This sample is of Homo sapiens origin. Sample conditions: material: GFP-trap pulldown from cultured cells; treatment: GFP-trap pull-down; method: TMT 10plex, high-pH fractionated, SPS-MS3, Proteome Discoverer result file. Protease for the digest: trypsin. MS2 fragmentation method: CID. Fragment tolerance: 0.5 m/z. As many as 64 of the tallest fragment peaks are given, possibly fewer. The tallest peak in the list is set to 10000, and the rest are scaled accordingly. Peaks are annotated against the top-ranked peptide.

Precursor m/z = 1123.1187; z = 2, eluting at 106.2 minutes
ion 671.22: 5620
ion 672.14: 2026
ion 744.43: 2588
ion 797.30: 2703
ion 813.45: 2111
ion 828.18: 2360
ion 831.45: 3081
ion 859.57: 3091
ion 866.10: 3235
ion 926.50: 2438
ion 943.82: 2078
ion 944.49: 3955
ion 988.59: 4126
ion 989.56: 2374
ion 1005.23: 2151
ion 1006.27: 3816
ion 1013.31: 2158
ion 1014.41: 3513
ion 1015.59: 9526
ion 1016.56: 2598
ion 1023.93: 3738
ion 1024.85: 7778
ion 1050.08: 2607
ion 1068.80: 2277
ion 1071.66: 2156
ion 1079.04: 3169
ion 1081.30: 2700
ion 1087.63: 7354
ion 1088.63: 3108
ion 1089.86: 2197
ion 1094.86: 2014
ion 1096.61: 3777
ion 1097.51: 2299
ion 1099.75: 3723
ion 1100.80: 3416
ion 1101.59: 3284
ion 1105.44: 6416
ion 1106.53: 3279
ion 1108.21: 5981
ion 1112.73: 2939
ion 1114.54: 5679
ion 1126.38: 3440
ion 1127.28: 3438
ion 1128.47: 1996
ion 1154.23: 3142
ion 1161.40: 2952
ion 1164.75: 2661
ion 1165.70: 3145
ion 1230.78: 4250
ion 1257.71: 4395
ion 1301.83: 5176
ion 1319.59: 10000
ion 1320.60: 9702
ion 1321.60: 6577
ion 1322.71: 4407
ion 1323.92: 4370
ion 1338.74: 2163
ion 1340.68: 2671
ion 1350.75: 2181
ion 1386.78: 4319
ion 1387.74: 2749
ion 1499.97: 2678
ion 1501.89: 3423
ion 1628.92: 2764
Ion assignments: 859.57 (y5), 988.59 (y6 +E), 1230.78 (y8 +LE), 1301.83 (y9 +A), 1501.89 (y11 +SL), 744.43 (b4), 831.45 (b5 +S), 944.49 (b6 +L), 1015.59 (b7 +A), 1257.71 (b9 +LE), 1386.78 (b10 +E), 1499.97 (b11 +L), 1628.92 (b12 +E), 813.45 (b5-H2O), 926.50 (b6-H2O), 1114.54 (p-H2O(2+)), 989.56 (y6+i), 1016.56 (b7+i), 1387.74 (b10+i)
Peptide candidates:
* (+229.16)-EQQESLALEELELQK(+229.16) 99%
Elemental formula: C92[13C]8H167N21[15N]2O34 | Bonds covered: 8 of 14 | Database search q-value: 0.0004 | Taxon: Homo sapiens | Residues the ladder does not order: E1-E4, L8-E9, L13-K15